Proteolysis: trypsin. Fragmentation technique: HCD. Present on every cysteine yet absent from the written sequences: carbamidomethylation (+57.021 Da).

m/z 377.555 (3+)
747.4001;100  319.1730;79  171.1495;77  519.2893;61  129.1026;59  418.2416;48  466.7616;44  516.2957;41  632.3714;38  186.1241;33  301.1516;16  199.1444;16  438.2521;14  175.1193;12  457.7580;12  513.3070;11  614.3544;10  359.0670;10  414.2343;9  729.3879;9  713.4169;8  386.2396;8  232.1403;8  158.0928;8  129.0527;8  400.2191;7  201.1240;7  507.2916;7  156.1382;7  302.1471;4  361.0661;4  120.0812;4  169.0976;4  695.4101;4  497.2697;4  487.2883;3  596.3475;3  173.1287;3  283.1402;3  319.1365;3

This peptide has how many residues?
A total of 11 residues.

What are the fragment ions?
y1 +R = 175.1193; y2 +G = 232.1403; y3 +S = 319.1730; y4 +V = 418.2416; y5 +T = 519.2893; y6 +L = 632.3714; y7 +D = 747.4001; y8^2+ +K = 438.2521; y9^2+ +G = 466.7616; y10^2+ +V = 516.2957; b2 +VV = 199.1444; b7 = 713.4169; y1-NH3 = 158.0928; y3-NH3 = 302.1471; y7-H2O = 729.3879; y9-H2O^2+ = 457.7580; y10-H2O^2+ = 507.2916; b7-H2O = 695.4101; a2 = 171.1495; internal TV-CO = 173.1287; internal GK = 186.1241; internal TV = 201.1240; internal GKD = 301.1516; internal VGKD = 400.2191; internal GKDL = 414.2343

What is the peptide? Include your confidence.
{"VVGKDLTVSGR": "almost certain"}

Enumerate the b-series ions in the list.
b2 and b7.

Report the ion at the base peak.
The peak at m/z 747.4001 comes from y7, that is, the last 7 residues (DLTVSGR), charge 1+.

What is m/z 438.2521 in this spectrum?
m/z 438.2521 represents y8^2+, namely the last 8 residues (KDLTVSGR), charge 2+.

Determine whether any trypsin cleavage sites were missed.
1: after K4.